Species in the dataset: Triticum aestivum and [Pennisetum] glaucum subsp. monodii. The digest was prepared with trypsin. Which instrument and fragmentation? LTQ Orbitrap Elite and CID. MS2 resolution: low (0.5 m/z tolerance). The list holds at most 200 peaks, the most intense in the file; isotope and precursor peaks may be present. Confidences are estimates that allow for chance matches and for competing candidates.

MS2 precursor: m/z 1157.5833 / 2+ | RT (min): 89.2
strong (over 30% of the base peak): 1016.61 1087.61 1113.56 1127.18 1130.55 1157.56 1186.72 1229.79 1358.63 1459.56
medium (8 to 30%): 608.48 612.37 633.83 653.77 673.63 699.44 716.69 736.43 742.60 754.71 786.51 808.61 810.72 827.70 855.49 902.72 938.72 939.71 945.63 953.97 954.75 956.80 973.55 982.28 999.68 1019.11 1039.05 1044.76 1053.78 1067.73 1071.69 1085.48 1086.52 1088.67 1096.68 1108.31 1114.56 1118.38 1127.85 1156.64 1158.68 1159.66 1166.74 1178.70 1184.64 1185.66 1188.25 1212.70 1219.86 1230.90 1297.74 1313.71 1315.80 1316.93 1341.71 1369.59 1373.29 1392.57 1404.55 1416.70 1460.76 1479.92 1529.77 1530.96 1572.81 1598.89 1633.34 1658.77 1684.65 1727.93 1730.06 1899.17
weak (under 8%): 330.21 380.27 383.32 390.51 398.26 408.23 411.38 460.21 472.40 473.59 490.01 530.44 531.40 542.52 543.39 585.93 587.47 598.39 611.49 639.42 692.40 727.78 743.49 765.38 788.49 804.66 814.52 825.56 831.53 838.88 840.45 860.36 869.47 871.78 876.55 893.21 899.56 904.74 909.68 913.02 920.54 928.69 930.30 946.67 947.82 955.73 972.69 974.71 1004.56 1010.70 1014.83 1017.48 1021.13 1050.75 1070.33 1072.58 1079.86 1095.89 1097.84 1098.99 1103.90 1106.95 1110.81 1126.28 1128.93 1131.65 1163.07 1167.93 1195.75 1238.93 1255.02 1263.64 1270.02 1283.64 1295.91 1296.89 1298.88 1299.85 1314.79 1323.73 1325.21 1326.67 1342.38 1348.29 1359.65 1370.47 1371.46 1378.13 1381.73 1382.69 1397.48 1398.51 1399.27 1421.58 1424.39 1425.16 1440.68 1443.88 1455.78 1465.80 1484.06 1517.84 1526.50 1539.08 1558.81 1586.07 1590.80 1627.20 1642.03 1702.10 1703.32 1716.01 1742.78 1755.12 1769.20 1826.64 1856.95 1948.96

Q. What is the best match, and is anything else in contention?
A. {"LGELEAELTEVNANDEK[Carbamyl]LQR": "highly likely"}

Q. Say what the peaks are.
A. 398.26 y3-H2O+; 587.47 y4+; 699.44 y5-NH3+; 742.60 b7+; 743.49 b7+ 13C; 831.53 y6+; 855.49 b8+; 945.63 y7+; 946.67 y7+ 13C; 1016.61 y8+; 1017.48 y8+ 13C; 1085.48 b10+; 1113.56 y9-NH3+; 1114.56 y9-NH3+ 13C; 1130.55 y9+; 1131.65 y9+ 13C; 1166.74 b11-H2O+; 1167.93 b11-H2O+ 13C; 1184.64 b11+; 1185.66 b11+ 13C; 1212.70 y10-NH3+; 1229.79 y10+; 1230.90 y10+ 13C; 1341.71 y11-NH3+ or a13+; 1358.63 y11+; 1359.65 y11+ 13C; 1369.59 b13+; 1370.47 b13+ 13C; 1459.56 y12+; 1465.80 b14-H2O+; 1572.81 y13+; 1598.89 b15+; 1727.93 b16+

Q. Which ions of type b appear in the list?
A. b7, b8, b10, b11, b13, b15 and b16.

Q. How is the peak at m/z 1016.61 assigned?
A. You are looking at y8+ at m/z 1016.61, which corresponds to the last 8 residues (ANDEKLQR), charge 1+.